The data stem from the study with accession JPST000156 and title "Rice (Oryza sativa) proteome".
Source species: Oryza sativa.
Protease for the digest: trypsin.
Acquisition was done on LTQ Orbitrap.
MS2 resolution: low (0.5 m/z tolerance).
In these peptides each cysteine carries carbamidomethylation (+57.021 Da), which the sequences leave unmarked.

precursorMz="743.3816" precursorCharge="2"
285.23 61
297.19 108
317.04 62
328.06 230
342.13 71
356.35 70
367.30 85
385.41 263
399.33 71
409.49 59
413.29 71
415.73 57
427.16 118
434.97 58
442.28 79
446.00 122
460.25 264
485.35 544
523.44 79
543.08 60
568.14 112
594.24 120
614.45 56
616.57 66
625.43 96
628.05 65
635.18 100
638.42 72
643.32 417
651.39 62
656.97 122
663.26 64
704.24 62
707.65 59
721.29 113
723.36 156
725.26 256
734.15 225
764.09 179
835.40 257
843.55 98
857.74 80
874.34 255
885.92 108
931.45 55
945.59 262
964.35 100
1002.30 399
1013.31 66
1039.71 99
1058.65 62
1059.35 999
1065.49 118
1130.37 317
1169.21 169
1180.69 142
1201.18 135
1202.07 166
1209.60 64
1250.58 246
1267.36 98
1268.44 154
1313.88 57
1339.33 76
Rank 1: AGGVAAGGAEEGLEVAK
Est. probability: 0.99
Next best: none in contention
Modified residues: none
Theoretical neutral mass: 1484.7471 Da
Precursor error: +1.0 ppm
Explained intensity: 35%
Bonds covered: 9 of 16
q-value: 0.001
Residues the ladder does not order: G2-V4, G8-A9, E10-L13, A16-K17
Fragment ions:
y3	317.04
y4	446.00
y8	874.34
y10	1002.30
y11	1059.35
y12	1130.37
y16 2+	707.65
b4	285.23
b6	427.16
b14	1169.21
b15	1268.44
b9-H2O	594.24
a5	328.06
precursor-H2O 2+	734.15